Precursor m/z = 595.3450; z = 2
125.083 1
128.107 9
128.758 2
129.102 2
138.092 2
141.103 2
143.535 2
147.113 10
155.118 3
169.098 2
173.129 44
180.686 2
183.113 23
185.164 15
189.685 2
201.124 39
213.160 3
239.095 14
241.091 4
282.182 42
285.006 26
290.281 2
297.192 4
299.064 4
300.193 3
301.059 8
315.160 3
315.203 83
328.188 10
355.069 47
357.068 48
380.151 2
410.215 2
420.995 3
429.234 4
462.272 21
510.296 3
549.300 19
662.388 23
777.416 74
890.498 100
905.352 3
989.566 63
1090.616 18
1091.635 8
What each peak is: y1 at 147.113; y3 at 315.203; y4 at 462.272; y5 at 549.300; y6 at 662.388; y7 at 777.416; y8 at 890.498; y9 at 989.566; y10 at 1090.616; b2 at 201.124; b3 at 300.193; y1-H2O at 129.102; y3-H2O at 297.192; b2-H2O at 183.113; b3-H2O at 282.182; b5-H2O at 510.296; a2 at 173.129; int. PA-CO at 141.103; int. PA at 169.098; int. VL-CO at 185.164; int. VL at 213.160; int. VLD at 328.188; int. TVLD at 429.234
Top hit: VTVLDLSFPAK, 99%
Modifications: none
Chemical formula: C56H92N12O16
Mass error: +0.0 ppm
Explained intensity: 76%
Cleavages seen: 9 of 10
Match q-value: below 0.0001
Organism: Trichoplusia ni
Order not shown by the fragments: P9-A10

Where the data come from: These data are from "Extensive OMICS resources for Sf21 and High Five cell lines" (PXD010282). Species in the dataset: Spodoptera frugiperda and Trichoplusia ni. Conditions of this sample: strain: High Five; material: cells; extract: tryptic peptides, high pH reversed-phase prefractionated; method: MaxQuant Andromeda peak list, HCD FTMS. Peptides were generated by digestion with trypsin. Fragment peaks have been charge-reduced to 1+ wherever their charge could be determined.